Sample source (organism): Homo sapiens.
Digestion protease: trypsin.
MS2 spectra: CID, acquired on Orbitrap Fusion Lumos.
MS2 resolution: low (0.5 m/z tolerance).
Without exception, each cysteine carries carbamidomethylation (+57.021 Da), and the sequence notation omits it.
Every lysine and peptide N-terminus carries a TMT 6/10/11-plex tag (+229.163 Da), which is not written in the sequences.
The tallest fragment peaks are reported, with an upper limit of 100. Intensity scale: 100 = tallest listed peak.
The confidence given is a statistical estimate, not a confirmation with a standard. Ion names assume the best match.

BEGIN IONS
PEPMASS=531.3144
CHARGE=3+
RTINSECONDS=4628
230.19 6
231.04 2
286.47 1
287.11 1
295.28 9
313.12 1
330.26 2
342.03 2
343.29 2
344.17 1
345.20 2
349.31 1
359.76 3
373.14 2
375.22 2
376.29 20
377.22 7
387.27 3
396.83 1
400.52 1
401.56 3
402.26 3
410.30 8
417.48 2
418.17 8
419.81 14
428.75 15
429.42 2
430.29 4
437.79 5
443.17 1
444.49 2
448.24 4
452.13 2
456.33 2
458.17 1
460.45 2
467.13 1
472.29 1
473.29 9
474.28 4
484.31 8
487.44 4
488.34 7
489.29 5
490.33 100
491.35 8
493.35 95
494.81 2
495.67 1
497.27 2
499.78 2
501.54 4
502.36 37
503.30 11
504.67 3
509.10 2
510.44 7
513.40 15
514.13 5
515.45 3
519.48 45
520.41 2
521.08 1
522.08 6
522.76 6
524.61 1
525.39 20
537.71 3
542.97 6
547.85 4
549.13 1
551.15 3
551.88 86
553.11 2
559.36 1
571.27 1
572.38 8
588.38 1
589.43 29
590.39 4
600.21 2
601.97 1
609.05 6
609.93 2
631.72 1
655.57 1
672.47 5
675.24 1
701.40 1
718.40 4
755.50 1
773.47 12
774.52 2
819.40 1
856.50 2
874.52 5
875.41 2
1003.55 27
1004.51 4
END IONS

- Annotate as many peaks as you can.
    295.28 y3(2+)
  359.76 y4(2+)
  376.29 y1
  377.22 y1 isotope
  387.27 b5(2+)
  402.26 a2
  410.30 y5(2+)
  428.75 b6-H2O(2+)
  430.29 b2
  437.79 b6(2+)
  473.29 y2-NH3
  474.28 y2-NH3 isotope
  490.33 y2
  491.35 y2 isotope
  493.35 b7-H2O(2+)
  502.36 b7(2+)
  525.39 prec-H2O(3+)
  551.88 b8(2+)
  572.38 y3-NH3
  589.43 y3
  590.39 y3 isotope
  672.47 b4
  718.40 y4
  773.47 b5
  774.52 b5 isotope
  856.50 b6-H2O
  874.52 b6
  875.41 b6 isotope
  1003.55 b7
  1004.51 b7 isotope

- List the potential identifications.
  ISELTTEVNK
Confidence: 99%

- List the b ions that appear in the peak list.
  b2, b4, b5, b6, b7 and b8.